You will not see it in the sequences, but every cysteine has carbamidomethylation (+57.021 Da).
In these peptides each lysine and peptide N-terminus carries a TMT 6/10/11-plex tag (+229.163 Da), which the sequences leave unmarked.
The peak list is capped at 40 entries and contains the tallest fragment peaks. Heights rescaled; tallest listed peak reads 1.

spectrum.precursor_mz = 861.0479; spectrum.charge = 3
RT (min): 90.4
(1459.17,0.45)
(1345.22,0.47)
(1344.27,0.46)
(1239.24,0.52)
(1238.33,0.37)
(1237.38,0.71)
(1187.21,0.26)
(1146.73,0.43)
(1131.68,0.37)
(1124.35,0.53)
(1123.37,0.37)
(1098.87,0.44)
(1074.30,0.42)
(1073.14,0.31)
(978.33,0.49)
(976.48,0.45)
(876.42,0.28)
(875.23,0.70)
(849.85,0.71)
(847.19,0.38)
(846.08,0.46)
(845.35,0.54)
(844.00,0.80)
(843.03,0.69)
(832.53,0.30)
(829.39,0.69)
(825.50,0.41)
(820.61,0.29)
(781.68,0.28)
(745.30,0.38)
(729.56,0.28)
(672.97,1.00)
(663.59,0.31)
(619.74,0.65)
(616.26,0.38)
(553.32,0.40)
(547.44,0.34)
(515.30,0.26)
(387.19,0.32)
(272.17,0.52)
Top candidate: VSVCAETFNPDEEEEDNDPR
Match confidence: probable, 90%
Other candidates: none
Mods: only the fixed ones; Monoisotopic mass: 2580.1125 Da; Precursor error: +3.6 ppm; Intensity explained: 38%; Backbone bonds with an ion: 9 of 19; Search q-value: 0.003; Measured neutral mass: 2580.122 Da; Stretches of unproven order: V1-V3, C4-E6, P10-E14, D16-N17, P19-R20
Assigned peaks:
y2 272.17
y3 387.19
y5 616.26
y6 745.30
y11 1344.27
y11^2 672.97
y12^2 729.56
b3 515.30
b6 875.23
b7 976.48
b8 1123.37
b9 1237.38
b6+i 876.42
b9+i 1238.33
y11+i 1345.22

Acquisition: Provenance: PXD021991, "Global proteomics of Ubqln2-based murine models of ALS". Organisms in this study: Homo sapiens and Mus musculus. The sample was digested using trypsin. Frag. method: CID. Fragment masses are of low resolution, good to about 0.5 m/z.